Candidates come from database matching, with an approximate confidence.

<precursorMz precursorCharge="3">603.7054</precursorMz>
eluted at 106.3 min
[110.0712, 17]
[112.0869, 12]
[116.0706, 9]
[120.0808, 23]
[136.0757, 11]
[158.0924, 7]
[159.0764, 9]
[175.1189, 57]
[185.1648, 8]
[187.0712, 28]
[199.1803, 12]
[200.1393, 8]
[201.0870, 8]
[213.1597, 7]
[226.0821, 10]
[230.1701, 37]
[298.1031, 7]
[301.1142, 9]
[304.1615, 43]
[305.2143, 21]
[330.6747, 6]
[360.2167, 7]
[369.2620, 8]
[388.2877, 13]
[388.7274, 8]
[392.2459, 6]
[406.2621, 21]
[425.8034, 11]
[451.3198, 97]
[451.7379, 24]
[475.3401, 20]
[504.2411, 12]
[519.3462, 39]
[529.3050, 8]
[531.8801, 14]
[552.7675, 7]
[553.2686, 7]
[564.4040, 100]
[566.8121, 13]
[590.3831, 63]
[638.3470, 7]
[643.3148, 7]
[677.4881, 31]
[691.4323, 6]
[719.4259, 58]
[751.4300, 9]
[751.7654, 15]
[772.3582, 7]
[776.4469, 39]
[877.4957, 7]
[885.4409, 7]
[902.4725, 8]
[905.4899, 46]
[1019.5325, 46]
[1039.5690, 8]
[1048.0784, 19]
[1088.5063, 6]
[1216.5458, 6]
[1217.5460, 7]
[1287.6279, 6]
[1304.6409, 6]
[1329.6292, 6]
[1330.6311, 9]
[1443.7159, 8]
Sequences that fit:
1. (+304.21)-TIAEGENLLLK(+304.21) | 0.99
Elemental formula: C69[13C]14H143N15[15N]4O24 | Precursor mass error: +2.2 ppm | Matched intensity: 52% | Backbone bonds with an ion: 10 of 10 | Observed mass: 1808.094 Da | Residues whose order the peaks leave open: none
Fragment annotation: {"159.08": "int EG-CO", "187.07": "int EG", "201.09": "int AE", "301.11": "int GEN", "305.21": "tag ion", "406.26": "b1", "451.32": "y1", "519.35": "b2", "564.40": "y2", "590.38": "b3", "677.49": "y3", "691.43": "a4", "719.43": "b4", "776.45": "b5", "877.50": "a6", "905.49": "b6", "1019.53": "b7"}

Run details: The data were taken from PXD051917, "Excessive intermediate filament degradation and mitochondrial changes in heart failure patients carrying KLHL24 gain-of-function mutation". Biological source: Homo sapiens. Digestion: trypsin. The mass spectrometer used was Orbitrap Exploris 480, with HCD as the fragmentation method.